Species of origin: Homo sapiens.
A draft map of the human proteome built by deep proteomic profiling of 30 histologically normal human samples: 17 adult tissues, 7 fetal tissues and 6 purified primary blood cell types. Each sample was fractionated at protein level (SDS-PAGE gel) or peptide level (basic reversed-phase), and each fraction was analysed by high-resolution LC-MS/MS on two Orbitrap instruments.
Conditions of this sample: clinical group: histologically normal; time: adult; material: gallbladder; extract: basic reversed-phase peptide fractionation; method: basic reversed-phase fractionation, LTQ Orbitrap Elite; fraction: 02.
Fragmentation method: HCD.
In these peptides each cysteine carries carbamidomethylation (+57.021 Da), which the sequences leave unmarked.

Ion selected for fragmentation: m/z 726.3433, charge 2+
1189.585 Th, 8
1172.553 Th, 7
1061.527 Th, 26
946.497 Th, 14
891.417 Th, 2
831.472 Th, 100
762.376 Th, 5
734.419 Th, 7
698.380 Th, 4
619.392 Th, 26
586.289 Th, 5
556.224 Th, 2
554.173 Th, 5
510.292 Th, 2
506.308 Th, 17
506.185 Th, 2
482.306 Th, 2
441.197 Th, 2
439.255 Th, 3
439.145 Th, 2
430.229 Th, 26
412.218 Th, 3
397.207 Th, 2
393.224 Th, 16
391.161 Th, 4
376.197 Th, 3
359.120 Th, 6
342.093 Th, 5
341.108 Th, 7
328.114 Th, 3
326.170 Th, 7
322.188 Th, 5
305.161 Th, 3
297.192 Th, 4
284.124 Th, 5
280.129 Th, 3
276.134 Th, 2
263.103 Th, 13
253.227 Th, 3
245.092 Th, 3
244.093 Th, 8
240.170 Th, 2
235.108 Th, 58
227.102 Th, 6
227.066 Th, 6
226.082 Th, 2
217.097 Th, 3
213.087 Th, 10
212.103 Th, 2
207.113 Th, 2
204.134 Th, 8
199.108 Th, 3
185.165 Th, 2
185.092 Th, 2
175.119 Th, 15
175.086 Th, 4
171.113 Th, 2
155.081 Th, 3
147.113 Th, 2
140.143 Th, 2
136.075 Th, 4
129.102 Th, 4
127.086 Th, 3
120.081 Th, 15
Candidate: DFQDDPDIIAFR
Chance of being right: 99%
Mods: none
Theoretical neutral mass: 1450.6729 Da
Error: -0.6 ppm
Matched intensity: 73%
Backbone bonds with an ion: 10 of 11
Neutral mass: 1450.672 Da
Residues the ladder does not order: D1-F2
Fragment assignments:
1189.585 Th, 8 <y10>
1172.553 Th, 7 <y10-NH3>
1061.527 Th, 26 <y9>
946.497 Th, 14 <y8>
891.417 Th, 2 <n/a>
831.472 Th, 100 <y7>
762.376 Th, 5 <n/a>
734.419 Th, 7 <y6>
698.380 Th, 4 <n/a>
619.392 Th, 26 <y5>
586.289 Th, 5 <y10-H2O 2+>
556.224 Th, 2 <n/a>
554.173 Th, 5 <n/a>
510.292 Th, 2 <int(PDIIA)>
506.308 Th, 17 <y4>
506.185 Th, 2 <b4>
482.306 Th, 2 <n/a>
441.197 Th, 2 <int(DPDI)>
439.255 Th, 3 <int(PDII)>
439.145 Th, 2 <n/a>
430.229 Th, 26 <n/a>
412.218 Th, 3 <n/a>
397.207 Th, 2 <n/a>
393.224 Th, 16 <y3>
391.161 Th, 4 <b3>
376.197 Th, 3 <y3-NH3>
359.120 Th, 6 <int(QDD)>
342.093 Th, 5 <n/a>
341.108 Th, 7 <n/a>
328.114 Th, 3 <int(DDP)>
326.170 Th, 7 <int(PDI)>
322.188 Th, 5 <y2>
305.161 Th, 3 <y2-NH3>
297.192 Th, 4 <n/a>
284.124 Th, 5 <n/a>
280.129 Th, 3 <n/a>
276.134 Th, 2 <int(FQ)>
263.103 Th, 13 <b2>
253.227 Th, 3 <n/a>
245.092 Th, 3 <b2-H2O>
244.093 Th, 8 <int(QD)>
240.170 Th, 2 <n/a>
235.108 Th, 58 <a2>
227.102 Th, 6 <n/a>
227.066 Th, 6 <n/a>
226.082 Th, 2 <n/a>
217.097 Th, 3 <n/a>
213.087 Th, 10 <int(DP)>
212.103 Th, 2 <n/a>
207.113 Th, 2 <n/a>
204.134 Th, 8 <n/a>
199.108 Th, 3 <n/a>
185.165 Th, 2 <n/a>
185.092 Th, 2 <int(DP-CO)>
175.119 Th, 15 <y1>
175.086 Th, 4 <n/a>
171.113 Th, 2 <n/a>
155.081 Th, 3 <n/a>
147.113 Th, 2 <n/a>
140.143 Th, 2 <n/a>
136.075 Th, 4 <n/a>
129.102 Th, 4 <n/a>
127.086 Th, 3 <n/a>
120.081 Th, 15 <F immonium>